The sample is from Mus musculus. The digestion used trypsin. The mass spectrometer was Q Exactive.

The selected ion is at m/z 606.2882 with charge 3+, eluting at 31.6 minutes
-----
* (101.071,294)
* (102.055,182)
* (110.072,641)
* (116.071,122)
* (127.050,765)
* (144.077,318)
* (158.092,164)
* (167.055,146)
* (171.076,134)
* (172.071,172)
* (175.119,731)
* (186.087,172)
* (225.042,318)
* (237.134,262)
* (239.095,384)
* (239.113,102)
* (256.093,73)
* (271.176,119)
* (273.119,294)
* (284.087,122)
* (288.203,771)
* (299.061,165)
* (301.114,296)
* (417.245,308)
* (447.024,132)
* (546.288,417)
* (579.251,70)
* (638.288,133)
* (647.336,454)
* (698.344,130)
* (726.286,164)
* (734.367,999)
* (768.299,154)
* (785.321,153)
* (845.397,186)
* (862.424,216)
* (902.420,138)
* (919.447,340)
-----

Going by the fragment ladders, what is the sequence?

Converting the precursor at m/z 606.2882 (3+) to neutral mass gives 1815.843 Da.

Take water plus a proton (19.018) as the start and read the y series from the C-terminus:
y1 175.119: +156.101 = R
y2 288.203: +113.084 = L/I
y3 417.245: +129.042 = E
y4 546.288: +129.043 = E
y5 647.336: +101.048 = T
y6 734.367: +87.031 = S
y7 862.424: +128.057 = Q
y8 919.447: +57.023 = G
Last y -> MH+ (whole peptide): 897.40 = unidentified residues

b ladder, read from the N-terminal end, beginning with a proton (1.007):
b1 172.071: +171.064 = N with the terminal +57.02
b2 301.114: +129.043 = E
b? 638.288: +337.174 = unidentified residues
b? 785.321: +147.033 = M(+15.99)

Across the two ladders, b 785.321 to the complement of y 919.447: 113.09 = L/I

Partial sequence: (cam)-NE(337.174 Da)M(ox)LGQSTEELR. Mass does not tell L from I, so L stands for either.

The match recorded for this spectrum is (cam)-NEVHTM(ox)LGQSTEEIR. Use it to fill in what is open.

The gap of 337.174 is VHT, calculated 337.175.
Calculated mass 1815.842 Da; observed 1815.843 Da.

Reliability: probable
Annotated peaks:
m/z 175.12: y1
m/z 288.20: y2
m/z 417.25: y3
m/z 546.29: y4
m/z 647.34: y5
m/z 734.37: y6
m/z 862.42: y7
m/z 919.45: y8
m/z 172.07: b1
m/z 301.11: b2
m/z 638.29: b5
m/z 785.32: b6
m/z 158.09: y1-NH3
m/z 271.18: y2-NH3
m/z 845.40: y7-NH3
m/z 902.42: y8-NH3
m/z 284.09: b2-NH3
m/z 768.30: b6-NH3
m/z 144.08: a1
m/z 273.12: a2
m/z 186.09: internal GQ
m/z 237.13: internal VH
m/z 239.11: internal HT
m/z 101.07: imm(Q)
m/z 102.06: imm(E)
m/z 110.07: imm(H)